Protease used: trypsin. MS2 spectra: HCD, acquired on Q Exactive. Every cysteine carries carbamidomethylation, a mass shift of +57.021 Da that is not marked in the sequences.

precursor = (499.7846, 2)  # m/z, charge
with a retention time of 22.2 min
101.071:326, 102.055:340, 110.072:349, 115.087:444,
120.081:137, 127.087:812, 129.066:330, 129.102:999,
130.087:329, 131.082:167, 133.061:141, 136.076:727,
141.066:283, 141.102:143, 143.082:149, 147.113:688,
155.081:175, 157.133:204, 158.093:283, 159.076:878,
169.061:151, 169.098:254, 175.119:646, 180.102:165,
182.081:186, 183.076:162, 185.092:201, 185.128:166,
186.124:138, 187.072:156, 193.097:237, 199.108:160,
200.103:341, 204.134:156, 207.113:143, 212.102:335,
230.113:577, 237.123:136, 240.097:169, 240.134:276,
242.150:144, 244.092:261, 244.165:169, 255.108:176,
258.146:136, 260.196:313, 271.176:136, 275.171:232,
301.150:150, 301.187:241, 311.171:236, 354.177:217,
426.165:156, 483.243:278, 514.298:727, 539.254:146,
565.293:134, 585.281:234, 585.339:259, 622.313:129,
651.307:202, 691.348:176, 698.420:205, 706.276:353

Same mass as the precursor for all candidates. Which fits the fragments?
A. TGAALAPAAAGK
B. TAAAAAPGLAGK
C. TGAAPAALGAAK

Answer: A

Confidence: firm, 99%
Peaks accounted for:
y1-H2O+	129.102
y1-NH3+	130.087
a2+	131.082
b2-H2O+	141.066
y1+	147.113
b2+	159.076
y2-H2O+	186.124
internal GAA	200.103
y2+	204.134
b3-H2O+	212.102
b3+	230.113
internal APA	240.134
y3-NH3+	258.146
y3+	275.171
b4+	301.150
internal APAA	311.171
y6+	514.298
y7+	585.339
y8+	698.420